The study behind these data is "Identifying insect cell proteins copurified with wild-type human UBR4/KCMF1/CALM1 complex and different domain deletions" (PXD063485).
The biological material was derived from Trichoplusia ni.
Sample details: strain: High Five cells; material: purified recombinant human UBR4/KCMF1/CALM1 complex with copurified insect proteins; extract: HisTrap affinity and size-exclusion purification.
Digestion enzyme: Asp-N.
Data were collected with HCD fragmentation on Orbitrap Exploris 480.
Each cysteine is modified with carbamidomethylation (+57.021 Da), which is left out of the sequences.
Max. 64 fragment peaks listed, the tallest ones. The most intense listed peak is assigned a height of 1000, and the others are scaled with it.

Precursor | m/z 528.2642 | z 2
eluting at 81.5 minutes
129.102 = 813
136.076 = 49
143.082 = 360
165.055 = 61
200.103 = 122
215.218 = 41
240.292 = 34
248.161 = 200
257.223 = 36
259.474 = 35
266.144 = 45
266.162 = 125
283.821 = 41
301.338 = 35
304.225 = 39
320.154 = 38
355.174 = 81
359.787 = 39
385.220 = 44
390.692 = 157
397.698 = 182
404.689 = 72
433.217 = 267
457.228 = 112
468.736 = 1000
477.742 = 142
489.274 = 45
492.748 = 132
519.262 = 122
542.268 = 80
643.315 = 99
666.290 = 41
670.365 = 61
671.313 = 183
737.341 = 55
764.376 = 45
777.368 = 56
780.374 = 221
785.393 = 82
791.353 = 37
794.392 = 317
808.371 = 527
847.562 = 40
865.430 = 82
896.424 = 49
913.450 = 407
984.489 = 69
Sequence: AAGADREHKT [99%]
PTMs: none; Molecular formula: C42H70N16O16; Calculated monoisotopic mass: 1054.5156 Da; Precursor error: -1.6 ppm; Bond coverage: 9 of 9; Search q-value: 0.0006; Species: Trichoplusia ni; Residues the ladder does not order: none
Peak labels: 248.161 [y2+ +KT] | 385.220 [y3+ +H] | 670.365 [y5+ +RE] | 785.393 [y6+ +D] | 913.450 [y8+ +GA] | 457.228 [y8++] | 984.489 [y9+ +A] | 492.748 [y9++] | 143.082 [b2+ +AA] | 200.103 [b3+ +G] | 542.268 [b6+ +ADR] | 671.313 [b7+ +E] | 808.371 [b8+ +H] | 404.689 [b8++] | 468.736 [b9++ +K] | 896.424 [y8-NH3+] | 643.315 [a7+] | 780.374 [a8+] | 519.262 [precursor-H2O++] | 266.162 [internal HK]